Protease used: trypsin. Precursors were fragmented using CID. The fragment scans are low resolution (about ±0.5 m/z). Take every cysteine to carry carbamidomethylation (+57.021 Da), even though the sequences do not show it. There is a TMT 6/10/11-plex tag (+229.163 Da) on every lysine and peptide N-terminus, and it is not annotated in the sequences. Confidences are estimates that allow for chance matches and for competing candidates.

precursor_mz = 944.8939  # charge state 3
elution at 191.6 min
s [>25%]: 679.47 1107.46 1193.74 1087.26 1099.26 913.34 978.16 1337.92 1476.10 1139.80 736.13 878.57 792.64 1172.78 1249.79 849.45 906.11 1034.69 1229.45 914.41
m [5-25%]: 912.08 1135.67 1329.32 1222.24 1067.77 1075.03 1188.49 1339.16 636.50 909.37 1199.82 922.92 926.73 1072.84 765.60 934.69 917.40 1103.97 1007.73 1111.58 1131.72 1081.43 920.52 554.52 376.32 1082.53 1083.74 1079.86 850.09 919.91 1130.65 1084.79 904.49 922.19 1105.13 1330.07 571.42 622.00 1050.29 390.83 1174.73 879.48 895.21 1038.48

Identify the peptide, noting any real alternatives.
  VELQSKVDLLNQEIEFLK, 99%

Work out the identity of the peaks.
376.32 (y1), 636.50 (y3), 765.60 (y4), 878.57 (y5), 1007.73 (y6), 1135.67 (y7), 1249.79 (y8), 1476.10 (y10), 1067.77 (y14++), 1131.72 (y15++), 1188.49 (y16++), 571.42 (b3), 622.00 (b7++), 679.47 (b8++), 736.13 (b9++), 849.45 (b11++), 913.34 (b12++), 978.16 (b13++), 1034.69 (b14++), 1099.26 (b15++), 1172.78 (b16++), 1229.45 (b17++), 792.64 (b10++ or y16+++), 879.48 (y5 isotope)